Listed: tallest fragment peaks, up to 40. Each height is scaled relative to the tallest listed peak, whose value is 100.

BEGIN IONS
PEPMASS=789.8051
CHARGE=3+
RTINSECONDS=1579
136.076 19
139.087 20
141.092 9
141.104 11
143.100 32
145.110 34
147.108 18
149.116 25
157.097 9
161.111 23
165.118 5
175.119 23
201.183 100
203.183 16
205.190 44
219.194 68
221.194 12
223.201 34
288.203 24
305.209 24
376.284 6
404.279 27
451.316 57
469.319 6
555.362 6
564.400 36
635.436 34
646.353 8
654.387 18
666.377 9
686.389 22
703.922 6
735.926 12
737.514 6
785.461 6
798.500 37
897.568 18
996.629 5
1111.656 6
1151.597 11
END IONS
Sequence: [+304.2054]-K[+304.2054]TVTAM[+15.9949]DVVYALK[+304.2054]
Probability: 0.99
Modified residues: an iTRAQ 8-plex tag on the N-terminus, an iTRAQ 8-plex tag on K1, oxidation on M6 and an iTRAQ 8-plex tag on K13; Chemical formula: C86[13C]21H183N24[15N]3O29S; Calculated mass: 2366.4011 Da; Precursor mass error: -3.2 ppm; Explained intensity: 33%; Bond coverage: 10 of 12; Neutral mass: 2366.393 Da; Residues the ladder does not order: T2-V3, T4-A5
Fragment assignments: 136.076 Imm-Y; 305.209 intact tag; 451.316 y1; 469.319 b3²⁺; 555.362 b5²⁺; 564.400 y2; 635.436 y3; 686.389 b7²⁺; 735.926 b8²⁺; 737.514 b1; 785.461 b9²⁺; 798.500 y4; 897.568 y5; 996.629 y6; 1111.656 y7

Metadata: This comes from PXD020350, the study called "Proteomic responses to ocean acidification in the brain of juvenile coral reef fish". organism=Acanthochromis polyacanthus. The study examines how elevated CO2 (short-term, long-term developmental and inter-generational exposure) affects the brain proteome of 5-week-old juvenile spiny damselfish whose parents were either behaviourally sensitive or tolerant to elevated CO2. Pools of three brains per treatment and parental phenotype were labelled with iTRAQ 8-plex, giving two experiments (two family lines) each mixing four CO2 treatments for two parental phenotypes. Sample details: material: whole brain; time: juvenile, 5 weeks old; extract: protein, tryptic peptides, SCX fractionated; mixed channels: control and elevated CO2 (short-term, long-term, inter-generational) for sensitive and tolerant parental phenotypes. Proteins were subjected to digestion with trypsin. Measurements were performed with Q Exactive HF as the instrument.